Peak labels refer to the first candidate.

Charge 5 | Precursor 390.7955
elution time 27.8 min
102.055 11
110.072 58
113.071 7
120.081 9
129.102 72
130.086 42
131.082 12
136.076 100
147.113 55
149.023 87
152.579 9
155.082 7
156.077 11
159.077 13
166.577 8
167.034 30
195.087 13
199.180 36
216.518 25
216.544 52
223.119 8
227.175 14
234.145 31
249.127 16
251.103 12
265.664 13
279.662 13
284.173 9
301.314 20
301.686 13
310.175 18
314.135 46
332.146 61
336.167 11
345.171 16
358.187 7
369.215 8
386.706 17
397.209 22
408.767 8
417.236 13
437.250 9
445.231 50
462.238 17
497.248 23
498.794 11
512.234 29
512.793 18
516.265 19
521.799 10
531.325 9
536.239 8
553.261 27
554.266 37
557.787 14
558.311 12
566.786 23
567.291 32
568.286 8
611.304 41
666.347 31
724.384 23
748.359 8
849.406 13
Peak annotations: 102.06 is imm. E, 110.07 is imm. H, 129.10 is y1-H2O, 130.09 is y1-NH3, 131.08 is a2, 136.08 is imm. Y, 147.11 is y1, 159.08 is b2, 284.17 is y2, 497.25 is internal PRAGD, 516.27 is y8^2, 557.79 is y9-H2O^2, 566.79 is y9^2
Putative peptide: TGPRAGDYTYREGLEHK [very likely, 90%]
Molecular formula: C84H128N26O28; Precursor mass error: +1.0 ppm; Intensity explained: 30%; Stretches of unproven order: T1-G2, P3-Y8, Y10-E15

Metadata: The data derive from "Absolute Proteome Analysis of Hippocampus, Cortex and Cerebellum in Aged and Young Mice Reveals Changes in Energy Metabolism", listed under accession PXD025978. The sample material stems from Mus musculus. The sample: strain: C57BL/10J; extract: SDS lysate, MED FASP LysC and trypsin digest. enzyme=trypsin. Fragmentation was carried out by HCD, with Q Exactive HF as the instrument.